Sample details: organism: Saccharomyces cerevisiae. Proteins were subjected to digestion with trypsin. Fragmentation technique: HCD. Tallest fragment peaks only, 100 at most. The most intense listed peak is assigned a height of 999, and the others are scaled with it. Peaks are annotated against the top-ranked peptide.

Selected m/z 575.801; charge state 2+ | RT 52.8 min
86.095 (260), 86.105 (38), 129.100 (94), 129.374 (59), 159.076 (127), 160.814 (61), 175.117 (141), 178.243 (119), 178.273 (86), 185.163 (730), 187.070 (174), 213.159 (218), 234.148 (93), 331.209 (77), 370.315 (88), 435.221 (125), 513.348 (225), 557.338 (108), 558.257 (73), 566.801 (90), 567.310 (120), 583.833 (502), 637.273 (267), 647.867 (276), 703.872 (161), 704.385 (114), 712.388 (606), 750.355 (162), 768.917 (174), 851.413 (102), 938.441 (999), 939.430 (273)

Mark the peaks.
y10 (938.441), a2 (185.163), y7 (637.273), imm L/I (86.095), b2 (213.159), y8 (750.355), y5 (435.221), y9 (851.413), y2 (234.148), prec-H2O(2+) (566.801)

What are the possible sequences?
- LVSTISDGSGSK (99%)

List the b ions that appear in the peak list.
b2.